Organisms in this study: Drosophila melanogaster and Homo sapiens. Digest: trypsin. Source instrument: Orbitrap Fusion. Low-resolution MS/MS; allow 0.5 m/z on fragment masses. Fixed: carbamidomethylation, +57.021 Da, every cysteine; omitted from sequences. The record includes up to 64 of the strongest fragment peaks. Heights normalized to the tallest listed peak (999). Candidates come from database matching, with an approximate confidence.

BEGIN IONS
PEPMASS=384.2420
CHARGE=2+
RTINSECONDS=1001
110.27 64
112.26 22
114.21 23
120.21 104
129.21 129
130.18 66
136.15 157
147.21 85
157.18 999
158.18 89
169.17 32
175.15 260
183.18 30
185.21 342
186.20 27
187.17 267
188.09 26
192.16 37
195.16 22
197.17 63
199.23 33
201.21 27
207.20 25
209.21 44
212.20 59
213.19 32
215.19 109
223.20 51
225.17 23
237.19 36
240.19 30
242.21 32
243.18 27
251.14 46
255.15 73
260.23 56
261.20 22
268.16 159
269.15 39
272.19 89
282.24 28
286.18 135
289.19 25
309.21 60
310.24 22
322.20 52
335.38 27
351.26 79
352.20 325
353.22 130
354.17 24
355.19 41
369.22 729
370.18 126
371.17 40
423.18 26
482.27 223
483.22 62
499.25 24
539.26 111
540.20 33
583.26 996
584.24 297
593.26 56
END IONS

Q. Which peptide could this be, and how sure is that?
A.
#1 AITLPPR 99%

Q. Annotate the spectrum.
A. 157.18 a2+, 583.26 y5+, 369.22 y3+, 185.21 b2+, 352.20 y3-NH3+, 584.24 y5+ isotope, 175.15 y1+, 482.27 y4+, 268.16 b3-H2O+, 286.18 b3+, 370.18 y3+ isotope, 272.19 y2+, 351.26 y3-H2O+, 255.15 y2-NH3+, 483.22 y4+ isotope

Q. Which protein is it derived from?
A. Integrator complex subunit 6 (IntS6, Q9W485, Drosophila melanogaster), residues 313 to 319; number of other genes with the same peptide: 2.

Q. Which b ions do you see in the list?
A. b2 and b3.

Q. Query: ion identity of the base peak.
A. The signal at m/z 157.18 is annotated a2+: the first 2 residues (AI), charge 1+, minus CO.

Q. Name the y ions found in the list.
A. y1, y2, y3, y4 and y5.